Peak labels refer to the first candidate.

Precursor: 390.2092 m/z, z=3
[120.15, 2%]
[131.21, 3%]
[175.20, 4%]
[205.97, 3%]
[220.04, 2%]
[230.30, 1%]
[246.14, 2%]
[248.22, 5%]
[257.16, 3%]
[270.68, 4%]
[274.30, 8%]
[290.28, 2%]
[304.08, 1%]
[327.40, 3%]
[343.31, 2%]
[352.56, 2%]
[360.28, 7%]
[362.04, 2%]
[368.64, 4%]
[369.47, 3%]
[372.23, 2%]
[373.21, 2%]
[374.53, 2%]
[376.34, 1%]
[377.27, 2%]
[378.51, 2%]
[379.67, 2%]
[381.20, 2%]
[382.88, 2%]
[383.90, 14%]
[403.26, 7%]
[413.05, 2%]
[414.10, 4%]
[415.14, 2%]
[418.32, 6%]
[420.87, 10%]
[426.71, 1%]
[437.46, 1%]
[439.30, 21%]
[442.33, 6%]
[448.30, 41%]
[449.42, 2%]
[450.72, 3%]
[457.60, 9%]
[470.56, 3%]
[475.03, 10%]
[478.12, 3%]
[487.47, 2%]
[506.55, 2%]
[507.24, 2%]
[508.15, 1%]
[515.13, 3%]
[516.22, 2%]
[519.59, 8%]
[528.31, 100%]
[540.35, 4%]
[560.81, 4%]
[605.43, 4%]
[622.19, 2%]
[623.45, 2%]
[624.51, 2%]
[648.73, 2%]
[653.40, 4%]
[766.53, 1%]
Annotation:
- 175.20: y1
- 270.68: y4²⁺
- 274.30: b2
- 327.40: y5²⁺
- 383.90: y6²⁺ or b6²⁺
- 439.30: y7-H2O²⁺
- 448.30: y7²⁺
- 528.31: y8²⁺
- 540.35: y4
- 653.40: y5
Putative peptide: IC(cam)EILHVER - 99%
Chemical formula: C50H85N15O15S; Monoisotopic mass: 1167.6070 Da; Error: -1.1 ppm; Share of listed intensity explained: 55%; Backbone bonds with an ion: 5 of 8; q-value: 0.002; From protein: Citrate lyase alpha chain (PAPYR_9652, A0ABQ8U7X2); Position in protein: 806-814; Organism: Paratrimastix pyriformis; Measured neutral mass: 1167.606 Da; Order taken from the database: E3-I4, H6-E8

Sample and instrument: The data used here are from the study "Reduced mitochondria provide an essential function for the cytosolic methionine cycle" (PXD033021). organism=Paratrimastix pyriformis. Experimental condition: material: cells; tmt channels: differential centrifugation subcellular fractions (LOPIT). Proteolytic enzyme: trypsin. Setup: Orbitrap Fusion, CID. The fragment scans are low resolution (about ±0.5 m/z).